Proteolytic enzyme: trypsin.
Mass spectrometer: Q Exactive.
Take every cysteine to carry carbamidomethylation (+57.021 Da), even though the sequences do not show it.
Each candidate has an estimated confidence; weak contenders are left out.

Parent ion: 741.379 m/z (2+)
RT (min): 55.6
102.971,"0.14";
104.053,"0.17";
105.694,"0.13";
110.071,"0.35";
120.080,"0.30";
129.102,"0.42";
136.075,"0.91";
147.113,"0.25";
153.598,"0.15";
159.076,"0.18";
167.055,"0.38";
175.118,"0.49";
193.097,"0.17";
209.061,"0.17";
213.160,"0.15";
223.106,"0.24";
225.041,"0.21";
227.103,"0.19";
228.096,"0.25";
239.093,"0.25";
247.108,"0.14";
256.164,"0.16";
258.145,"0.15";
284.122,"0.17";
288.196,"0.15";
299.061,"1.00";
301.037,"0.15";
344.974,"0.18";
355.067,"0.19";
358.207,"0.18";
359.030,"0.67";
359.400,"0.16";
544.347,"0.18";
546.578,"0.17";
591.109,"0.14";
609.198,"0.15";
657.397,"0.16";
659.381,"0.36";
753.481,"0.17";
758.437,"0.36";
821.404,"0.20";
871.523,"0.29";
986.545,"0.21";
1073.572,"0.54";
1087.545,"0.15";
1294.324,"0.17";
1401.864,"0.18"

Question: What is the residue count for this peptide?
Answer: 13 amino acid residues.

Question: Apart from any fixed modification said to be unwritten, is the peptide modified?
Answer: Negative.

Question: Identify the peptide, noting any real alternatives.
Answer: ASSYSDLVDQLRK
Reliability: 0.99

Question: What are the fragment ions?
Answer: 136.075 imm(Y), 1073.572 y9, 129.102 y1-H2O, 659.381 y5, 758.437 y6, 871.523 y7, 147.113 y1, 228.096 b3-H2O, 986.545 y8, 159.076 b2, 544.347 y4

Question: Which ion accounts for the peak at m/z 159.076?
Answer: The ion b2 gives the peak at m/z 159.076; it corresponds to the first 2 residues (AS), charge 1+.

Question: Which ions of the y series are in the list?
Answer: y1, y4, y5, y6, y7, y8 and y9.